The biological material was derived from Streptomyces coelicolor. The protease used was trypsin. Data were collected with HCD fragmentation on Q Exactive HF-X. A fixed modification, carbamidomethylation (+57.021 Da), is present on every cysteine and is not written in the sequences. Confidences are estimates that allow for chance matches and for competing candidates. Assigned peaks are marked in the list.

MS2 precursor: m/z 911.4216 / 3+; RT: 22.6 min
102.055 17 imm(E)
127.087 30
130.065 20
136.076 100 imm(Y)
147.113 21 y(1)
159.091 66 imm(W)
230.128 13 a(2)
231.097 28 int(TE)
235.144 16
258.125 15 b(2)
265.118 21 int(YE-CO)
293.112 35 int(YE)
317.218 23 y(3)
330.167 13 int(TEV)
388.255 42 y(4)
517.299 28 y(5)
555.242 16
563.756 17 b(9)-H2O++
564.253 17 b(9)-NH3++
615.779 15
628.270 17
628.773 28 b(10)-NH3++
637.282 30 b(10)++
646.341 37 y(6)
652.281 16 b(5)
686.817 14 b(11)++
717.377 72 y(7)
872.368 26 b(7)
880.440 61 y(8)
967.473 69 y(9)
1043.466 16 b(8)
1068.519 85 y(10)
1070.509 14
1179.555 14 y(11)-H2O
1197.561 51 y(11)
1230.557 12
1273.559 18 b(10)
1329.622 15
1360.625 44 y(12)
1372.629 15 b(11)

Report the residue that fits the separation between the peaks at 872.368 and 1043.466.
They sit 171.098 apart, and that matches lysine (K) with carbamylation (residue mass 171.101).

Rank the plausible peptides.
#1 WAEQHGYK[Carbamyl]TEVYETSYAEEAGIK 0.90

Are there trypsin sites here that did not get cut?
Count: 0.

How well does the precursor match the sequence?
A theoretical m/z of 911.4207 puts the error at +1.0 ppm.